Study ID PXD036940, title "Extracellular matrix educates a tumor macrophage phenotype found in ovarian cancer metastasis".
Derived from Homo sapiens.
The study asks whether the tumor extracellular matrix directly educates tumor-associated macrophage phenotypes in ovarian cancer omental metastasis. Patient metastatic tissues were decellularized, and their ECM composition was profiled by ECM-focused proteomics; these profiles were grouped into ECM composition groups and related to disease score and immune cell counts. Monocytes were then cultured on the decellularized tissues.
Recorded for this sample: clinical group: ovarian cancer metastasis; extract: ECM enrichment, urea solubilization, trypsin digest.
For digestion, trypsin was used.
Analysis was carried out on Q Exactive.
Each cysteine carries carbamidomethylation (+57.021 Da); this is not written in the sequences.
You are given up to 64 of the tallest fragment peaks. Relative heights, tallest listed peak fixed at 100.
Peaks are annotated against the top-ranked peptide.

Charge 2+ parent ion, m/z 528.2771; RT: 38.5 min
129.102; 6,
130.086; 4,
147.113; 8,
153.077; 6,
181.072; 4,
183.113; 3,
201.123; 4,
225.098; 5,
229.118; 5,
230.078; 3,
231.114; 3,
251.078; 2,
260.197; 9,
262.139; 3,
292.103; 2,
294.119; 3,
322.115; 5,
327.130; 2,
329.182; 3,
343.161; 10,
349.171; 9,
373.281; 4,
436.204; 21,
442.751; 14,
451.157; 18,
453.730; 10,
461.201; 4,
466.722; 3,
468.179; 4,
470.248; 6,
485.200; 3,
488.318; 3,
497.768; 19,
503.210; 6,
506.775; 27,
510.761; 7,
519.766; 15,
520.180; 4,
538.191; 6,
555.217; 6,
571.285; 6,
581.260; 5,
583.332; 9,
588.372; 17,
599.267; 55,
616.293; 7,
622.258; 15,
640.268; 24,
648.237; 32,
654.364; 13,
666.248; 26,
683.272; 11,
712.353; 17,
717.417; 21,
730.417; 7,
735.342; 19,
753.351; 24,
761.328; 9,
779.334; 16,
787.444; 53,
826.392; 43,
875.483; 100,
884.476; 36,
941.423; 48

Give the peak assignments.
129.102 y1-H2O; 130.086 y1-NH3; 147.113 y1; 153.077 a1; 181.072 b1; 260.197 y2; 329.182 internal-SQI; 373.281 y3; 468.179 b4; 519.766 precursor-NH3++; 555.217 b5; 588.372 y5; 666.248 b6-NH3; 683.272 b6; 717.417 y6; 779.334 b7-NH3; 875.483 y8

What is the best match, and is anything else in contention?
1) [+43.0058]-HSAESQILK (prob. 0.90)

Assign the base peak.
The ion at m/z 875.483 is y8, corresponding to the last 8 residues (SAESQILK), charge 1+.